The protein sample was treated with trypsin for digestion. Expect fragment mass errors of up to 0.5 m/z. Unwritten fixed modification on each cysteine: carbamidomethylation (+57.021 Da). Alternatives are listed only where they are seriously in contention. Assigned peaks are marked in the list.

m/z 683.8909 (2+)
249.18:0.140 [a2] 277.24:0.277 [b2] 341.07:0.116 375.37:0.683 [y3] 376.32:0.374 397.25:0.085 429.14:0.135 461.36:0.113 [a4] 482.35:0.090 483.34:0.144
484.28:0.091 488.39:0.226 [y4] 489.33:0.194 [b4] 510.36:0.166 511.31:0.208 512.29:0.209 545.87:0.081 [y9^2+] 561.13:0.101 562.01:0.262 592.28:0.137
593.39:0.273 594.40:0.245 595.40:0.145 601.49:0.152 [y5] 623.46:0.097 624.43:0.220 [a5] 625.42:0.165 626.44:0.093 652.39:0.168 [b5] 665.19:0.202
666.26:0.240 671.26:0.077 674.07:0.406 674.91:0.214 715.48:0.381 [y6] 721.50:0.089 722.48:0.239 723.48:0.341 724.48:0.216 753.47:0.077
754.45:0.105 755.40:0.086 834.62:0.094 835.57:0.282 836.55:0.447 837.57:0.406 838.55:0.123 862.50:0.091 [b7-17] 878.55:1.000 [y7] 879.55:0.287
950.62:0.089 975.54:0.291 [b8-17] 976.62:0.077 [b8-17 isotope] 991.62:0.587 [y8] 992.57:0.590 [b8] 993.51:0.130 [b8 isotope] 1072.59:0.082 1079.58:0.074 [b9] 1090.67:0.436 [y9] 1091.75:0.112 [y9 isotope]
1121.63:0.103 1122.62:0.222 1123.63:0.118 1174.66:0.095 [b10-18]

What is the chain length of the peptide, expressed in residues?
Residue count: 11.

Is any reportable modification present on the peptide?
No reportable modification.

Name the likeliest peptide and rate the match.
FEVIYNLLSIR
Certainty: near certain

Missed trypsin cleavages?
There are none.